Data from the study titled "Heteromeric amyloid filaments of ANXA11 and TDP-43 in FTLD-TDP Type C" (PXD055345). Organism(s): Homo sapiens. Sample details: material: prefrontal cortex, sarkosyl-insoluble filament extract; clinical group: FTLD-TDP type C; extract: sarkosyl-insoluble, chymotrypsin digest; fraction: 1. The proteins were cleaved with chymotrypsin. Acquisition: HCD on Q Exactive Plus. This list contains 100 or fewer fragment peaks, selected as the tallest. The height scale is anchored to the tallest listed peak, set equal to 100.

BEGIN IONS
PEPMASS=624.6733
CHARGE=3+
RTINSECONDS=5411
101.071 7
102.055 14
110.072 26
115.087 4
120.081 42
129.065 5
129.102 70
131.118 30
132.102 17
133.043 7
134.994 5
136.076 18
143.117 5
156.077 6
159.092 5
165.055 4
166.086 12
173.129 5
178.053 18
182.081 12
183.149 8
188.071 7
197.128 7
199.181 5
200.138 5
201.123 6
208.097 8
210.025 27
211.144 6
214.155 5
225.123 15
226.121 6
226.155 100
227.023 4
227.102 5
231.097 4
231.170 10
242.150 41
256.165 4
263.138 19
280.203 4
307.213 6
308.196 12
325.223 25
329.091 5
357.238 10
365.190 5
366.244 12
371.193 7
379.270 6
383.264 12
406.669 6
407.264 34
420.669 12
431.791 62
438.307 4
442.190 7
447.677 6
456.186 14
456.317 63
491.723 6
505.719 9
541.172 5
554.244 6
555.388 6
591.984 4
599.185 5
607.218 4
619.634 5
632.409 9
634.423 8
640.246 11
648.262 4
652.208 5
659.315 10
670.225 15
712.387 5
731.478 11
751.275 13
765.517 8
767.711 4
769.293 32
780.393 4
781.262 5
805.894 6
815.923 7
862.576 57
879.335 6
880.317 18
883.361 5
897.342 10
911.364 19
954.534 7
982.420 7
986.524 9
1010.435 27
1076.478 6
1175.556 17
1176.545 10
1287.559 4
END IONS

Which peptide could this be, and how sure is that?
* IQEC(+57.02)N(+0.98)GHAVPPLVPKVL, 0.95

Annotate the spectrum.
132.102 = y1+ | 231.170 = y2+ | 456.317 = y4+ | 555.388 = y5+ | 765.517 = y7+ | 383.264 = y7++ | 862.576 = y8+ | 431.791 = y8++ | 815.923 = y15++ | 242.150 = b2+ | 371.193 = b3+ | 420.669 = b7++ | 911.364 = b8+ | 456.186 = b8++ | 1010.435 = b9+ | 505.719 = b9++ | 554.244 = b10++ | 659.315 = b12++ | 438.307 = y4-H2O+ | 225.123 = b2-NH3+ | 447.677 = b8-NH3++ | 214.155 = a2+ | 308.196 = PPL internal | 325.223 = VPK internal | 365.190 = GHAV internal | 407.264 = VPPL internal | 632.409 = PPLVPK internal | 634.423 = PLVPKV internal | 101.071 = imm. Q | 102.055 = imm. E | 110.072 = imm. H | 133.043 = imm. C(cam)

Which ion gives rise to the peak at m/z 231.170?
At m/z 231.170: y2+, corresponding to the last 2 residues (VL), charge 1+.

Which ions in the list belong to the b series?
b2, b3, b7, b8, b9, b10 and b12.

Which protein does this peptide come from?
Ras-related protein Rab-33A (RAB33A, Q14088), residues 132 to 148.